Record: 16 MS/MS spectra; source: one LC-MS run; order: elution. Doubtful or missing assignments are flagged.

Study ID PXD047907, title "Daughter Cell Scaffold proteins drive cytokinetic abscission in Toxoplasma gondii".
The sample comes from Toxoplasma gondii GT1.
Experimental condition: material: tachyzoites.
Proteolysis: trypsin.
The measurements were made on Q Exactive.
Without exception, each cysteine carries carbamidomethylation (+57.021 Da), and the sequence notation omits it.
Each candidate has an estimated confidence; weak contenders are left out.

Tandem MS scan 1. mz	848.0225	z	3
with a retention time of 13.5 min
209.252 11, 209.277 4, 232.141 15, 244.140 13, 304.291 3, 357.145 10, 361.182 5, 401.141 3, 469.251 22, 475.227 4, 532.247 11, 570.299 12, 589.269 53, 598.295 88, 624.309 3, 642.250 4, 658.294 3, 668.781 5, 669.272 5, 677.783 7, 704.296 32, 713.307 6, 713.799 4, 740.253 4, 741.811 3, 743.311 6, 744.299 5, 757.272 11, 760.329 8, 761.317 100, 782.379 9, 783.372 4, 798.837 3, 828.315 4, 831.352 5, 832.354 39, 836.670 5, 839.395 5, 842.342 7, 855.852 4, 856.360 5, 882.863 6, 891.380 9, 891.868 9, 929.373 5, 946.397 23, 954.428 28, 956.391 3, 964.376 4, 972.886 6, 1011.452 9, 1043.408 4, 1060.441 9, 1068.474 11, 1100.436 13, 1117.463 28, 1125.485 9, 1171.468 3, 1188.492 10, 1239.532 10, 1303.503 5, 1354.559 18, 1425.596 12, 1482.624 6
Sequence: unidentified

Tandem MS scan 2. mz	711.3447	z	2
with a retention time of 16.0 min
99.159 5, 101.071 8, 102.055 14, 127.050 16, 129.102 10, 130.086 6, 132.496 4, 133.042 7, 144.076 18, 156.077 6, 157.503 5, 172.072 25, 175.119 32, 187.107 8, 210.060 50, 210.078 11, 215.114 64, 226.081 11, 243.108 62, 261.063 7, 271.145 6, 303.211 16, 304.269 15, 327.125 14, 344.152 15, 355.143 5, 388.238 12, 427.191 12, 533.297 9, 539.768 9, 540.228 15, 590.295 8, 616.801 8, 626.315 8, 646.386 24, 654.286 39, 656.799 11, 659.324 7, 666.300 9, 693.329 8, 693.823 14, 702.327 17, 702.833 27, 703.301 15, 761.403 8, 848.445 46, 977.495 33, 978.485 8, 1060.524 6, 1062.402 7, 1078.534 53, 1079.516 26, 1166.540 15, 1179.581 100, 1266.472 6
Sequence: unidentified

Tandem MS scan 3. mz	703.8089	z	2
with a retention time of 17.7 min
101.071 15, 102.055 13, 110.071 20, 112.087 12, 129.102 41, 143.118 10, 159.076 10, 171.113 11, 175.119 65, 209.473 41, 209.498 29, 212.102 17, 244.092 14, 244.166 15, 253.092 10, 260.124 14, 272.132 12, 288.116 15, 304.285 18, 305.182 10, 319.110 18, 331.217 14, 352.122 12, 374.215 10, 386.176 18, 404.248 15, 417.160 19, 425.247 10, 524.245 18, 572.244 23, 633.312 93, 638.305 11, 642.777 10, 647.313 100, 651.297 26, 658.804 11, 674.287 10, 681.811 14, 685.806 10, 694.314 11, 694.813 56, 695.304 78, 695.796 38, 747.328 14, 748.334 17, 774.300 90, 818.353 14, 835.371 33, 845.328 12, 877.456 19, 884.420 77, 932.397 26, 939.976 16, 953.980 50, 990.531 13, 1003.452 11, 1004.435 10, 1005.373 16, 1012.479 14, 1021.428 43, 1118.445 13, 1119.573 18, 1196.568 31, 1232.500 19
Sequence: no reliable match

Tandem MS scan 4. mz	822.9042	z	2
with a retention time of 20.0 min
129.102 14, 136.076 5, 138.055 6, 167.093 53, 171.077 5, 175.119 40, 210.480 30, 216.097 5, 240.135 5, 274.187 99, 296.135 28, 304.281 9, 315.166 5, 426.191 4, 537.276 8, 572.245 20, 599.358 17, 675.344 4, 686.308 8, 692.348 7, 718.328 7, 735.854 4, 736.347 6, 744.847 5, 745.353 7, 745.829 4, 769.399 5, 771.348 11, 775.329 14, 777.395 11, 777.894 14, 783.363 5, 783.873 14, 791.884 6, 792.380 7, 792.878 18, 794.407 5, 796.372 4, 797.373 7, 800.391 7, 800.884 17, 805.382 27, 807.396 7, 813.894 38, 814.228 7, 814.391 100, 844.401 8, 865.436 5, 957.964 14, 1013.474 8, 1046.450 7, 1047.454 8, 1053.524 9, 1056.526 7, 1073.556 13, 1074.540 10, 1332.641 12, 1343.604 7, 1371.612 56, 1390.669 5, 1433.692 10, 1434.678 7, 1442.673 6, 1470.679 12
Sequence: no peptide assigned

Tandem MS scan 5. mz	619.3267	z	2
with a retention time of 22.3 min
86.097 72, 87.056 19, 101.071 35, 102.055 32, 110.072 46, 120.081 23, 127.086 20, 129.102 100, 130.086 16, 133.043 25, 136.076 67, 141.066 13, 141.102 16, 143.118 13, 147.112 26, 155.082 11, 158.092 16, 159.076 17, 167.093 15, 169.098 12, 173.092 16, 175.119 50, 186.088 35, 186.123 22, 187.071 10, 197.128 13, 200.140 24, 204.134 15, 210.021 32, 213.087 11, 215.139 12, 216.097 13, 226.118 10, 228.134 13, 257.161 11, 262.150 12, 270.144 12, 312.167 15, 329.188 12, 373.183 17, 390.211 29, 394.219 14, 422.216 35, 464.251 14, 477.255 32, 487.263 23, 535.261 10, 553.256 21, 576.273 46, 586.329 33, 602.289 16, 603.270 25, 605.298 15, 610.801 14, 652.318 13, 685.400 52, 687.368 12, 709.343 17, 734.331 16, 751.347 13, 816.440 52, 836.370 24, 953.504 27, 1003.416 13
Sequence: none found

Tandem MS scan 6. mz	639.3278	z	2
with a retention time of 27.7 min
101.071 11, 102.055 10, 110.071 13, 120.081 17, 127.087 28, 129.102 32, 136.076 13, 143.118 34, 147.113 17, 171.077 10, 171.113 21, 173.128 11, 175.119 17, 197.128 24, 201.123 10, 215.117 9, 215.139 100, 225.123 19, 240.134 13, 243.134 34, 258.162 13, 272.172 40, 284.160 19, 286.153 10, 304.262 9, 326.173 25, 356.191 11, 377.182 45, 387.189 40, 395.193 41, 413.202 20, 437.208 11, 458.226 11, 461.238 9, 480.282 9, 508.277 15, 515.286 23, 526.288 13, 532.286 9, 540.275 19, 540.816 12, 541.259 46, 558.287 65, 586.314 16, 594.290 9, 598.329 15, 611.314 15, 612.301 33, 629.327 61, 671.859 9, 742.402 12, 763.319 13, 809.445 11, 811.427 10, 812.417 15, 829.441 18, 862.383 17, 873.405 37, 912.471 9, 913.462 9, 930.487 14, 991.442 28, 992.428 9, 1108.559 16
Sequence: not identified

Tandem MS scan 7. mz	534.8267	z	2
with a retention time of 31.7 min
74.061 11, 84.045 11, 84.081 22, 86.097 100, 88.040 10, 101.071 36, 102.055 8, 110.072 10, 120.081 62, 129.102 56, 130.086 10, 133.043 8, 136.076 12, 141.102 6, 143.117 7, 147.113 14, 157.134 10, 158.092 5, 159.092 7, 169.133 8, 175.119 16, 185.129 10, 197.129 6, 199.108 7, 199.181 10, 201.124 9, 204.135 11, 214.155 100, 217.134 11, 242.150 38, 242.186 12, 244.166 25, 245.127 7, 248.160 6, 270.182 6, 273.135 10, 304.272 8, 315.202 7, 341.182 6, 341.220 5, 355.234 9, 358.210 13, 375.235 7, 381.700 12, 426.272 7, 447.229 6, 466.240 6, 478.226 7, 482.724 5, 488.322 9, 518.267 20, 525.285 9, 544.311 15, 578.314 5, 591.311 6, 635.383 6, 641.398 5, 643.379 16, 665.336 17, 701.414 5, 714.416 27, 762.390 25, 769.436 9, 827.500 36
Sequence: no reliable match

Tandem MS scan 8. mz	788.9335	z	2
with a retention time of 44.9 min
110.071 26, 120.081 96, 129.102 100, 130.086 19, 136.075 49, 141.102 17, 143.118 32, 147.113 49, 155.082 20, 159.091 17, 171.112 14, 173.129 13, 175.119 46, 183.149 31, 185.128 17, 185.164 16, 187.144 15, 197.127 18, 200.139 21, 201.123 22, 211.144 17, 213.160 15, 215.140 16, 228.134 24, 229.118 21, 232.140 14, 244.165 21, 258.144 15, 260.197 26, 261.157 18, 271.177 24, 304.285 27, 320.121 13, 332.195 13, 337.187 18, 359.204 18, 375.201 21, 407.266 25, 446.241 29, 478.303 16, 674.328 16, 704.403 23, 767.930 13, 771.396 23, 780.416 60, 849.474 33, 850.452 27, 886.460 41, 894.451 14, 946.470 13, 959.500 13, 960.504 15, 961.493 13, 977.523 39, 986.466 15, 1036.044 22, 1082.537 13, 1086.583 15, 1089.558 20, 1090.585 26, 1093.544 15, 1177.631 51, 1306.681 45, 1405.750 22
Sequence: no peptide assigned

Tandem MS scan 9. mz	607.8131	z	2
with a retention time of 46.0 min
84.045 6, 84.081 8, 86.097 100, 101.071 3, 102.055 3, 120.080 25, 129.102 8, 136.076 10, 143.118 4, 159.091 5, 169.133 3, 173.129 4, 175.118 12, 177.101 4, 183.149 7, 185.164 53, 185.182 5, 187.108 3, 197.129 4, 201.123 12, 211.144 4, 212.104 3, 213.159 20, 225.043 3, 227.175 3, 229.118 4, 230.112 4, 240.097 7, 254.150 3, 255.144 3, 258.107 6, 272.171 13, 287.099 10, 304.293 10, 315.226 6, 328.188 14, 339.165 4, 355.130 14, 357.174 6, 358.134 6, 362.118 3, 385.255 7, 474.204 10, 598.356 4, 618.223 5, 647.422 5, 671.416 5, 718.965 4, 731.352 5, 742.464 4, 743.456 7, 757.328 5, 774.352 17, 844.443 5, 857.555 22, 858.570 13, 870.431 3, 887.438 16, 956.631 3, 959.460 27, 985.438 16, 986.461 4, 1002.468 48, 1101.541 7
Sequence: no confident match

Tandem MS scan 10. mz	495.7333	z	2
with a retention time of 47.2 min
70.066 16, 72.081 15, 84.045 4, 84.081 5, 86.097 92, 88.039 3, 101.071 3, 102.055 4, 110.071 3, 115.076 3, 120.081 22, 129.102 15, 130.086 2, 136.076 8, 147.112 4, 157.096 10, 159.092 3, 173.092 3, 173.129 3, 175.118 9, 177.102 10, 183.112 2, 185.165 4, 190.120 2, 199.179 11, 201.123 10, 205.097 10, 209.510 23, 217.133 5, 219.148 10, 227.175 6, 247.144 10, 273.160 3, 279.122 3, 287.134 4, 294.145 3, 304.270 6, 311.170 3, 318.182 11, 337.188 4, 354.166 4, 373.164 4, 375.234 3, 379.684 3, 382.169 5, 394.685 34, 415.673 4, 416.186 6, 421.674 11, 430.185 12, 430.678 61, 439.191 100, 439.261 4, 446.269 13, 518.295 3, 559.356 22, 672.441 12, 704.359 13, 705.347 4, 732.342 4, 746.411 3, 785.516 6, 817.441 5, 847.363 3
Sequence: no peptide assigned

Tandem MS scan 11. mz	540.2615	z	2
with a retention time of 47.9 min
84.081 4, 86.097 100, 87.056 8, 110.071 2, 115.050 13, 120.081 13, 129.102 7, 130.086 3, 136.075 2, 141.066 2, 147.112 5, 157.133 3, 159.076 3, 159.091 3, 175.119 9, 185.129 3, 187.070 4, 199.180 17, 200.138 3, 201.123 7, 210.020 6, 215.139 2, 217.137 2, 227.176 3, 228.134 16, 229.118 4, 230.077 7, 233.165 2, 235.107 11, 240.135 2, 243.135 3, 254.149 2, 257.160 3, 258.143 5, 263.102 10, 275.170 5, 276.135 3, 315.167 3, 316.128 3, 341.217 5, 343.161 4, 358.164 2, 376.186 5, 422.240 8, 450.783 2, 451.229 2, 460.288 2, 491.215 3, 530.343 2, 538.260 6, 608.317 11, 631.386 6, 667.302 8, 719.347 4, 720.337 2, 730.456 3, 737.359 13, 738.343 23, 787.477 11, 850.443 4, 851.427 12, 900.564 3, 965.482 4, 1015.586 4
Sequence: NDLAKSM(+15.99)ER (prob. 70%)
Peak labels:
- L/I immonium, 86.097
- y6, 737.359
- y1, 175.119
- a1, 87.056
- b2, 230.077
- K-17 immonium, 84.081
- y7, 850.443
- b3, 343.161
- y6-18, 719.347
- b6(2+), 315.167
- y6-17, 720.337

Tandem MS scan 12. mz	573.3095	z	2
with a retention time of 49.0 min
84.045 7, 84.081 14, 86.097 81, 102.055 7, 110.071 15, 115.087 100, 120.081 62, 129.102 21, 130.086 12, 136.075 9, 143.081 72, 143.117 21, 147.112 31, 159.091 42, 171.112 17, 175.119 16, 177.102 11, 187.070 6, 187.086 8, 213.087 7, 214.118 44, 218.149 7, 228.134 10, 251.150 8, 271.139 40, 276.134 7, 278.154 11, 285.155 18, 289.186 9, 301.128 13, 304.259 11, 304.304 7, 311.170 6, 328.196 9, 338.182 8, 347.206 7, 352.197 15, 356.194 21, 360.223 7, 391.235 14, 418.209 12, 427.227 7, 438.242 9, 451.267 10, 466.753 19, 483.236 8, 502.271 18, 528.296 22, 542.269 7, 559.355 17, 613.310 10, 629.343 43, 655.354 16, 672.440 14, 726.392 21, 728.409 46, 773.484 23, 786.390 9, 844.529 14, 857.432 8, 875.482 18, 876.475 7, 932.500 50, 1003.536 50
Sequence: none found
Several fragments fit a peptide of similar m/z: GGWATLSALLR (2+, m/z 572.83): y1 175.119, b3 301.128, y5 559.355, y6 672.440, y7 773.484, y8 844.529

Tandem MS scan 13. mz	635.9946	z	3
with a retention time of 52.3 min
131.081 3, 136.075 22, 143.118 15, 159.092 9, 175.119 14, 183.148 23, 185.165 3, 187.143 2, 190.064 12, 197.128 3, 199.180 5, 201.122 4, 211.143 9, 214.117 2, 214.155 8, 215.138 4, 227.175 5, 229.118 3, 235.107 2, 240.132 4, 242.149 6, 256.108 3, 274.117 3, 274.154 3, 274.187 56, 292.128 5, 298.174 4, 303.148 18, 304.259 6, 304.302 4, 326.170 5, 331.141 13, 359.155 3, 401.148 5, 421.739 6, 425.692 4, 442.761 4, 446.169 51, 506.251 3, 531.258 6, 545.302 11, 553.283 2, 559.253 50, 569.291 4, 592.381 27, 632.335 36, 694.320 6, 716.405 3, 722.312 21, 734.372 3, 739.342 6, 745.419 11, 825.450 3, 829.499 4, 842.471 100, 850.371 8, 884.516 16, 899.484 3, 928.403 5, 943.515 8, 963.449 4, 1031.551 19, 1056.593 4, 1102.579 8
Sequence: no peptide assigned

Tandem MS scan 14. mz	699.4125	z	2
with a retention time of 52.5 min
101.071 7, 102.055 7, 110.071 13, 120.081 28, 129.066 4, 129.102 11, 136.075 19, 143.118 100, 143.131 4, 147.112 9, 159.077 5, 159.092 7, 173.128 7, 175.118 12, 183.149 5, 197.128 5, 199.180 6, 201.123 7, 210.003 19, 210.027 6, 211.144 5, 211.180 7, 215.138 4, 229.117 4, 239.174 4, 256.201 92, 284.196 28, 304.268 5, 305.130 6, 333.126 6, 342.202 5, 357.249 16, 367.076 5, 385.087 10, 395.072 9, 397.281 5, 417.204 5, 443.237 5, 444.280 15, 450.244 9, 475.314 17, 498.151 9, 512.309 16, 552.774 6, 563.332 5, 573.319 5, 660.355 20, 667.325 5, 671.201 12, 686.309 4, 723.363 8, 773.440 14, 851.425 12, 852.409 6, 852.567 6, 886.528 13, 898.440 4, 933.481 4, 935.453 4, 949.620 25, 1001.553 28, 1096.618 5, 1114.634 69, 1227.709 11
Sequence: none found

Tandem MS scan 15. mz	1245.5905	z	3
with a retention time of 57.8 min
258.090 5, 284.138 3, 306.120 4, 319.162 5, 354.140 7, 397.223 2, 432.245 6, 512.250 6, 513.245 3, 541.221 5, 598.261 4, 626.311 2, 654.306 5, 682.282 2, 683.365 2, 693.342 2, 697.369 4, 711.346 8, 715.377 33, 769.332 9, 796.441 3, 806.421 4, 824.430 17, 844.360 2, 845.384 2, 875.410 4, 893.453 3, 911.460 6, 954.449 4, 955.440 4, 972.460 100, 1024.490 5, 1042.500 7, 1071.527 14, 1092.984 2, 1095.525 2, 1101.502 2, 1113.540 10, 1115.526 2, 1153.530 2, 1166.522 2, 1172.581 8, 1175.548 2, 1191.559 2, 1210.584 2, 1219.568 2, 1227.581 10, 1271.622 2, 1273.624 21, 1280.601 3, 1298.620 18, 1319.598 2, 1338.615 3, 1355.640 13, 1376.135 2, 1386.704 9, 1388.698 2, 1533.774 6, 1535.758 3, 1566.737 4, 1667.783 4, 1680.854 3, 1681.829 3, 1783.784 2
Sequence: no peptide assigned

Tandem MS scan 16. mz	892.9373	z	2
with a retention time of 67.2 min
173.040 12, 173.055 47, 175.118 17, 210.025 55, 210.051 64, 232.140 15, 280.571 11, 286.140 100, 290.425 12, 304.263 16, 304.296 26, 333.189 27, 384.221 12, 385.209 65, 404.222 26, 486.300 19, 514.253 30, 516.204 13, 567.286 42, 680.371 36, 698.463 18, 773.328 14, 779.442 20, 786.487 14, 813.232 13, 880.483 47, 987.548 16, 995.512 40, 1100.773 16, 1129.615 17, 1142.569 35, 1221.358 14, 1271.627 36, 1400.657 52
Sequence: no peptide assigned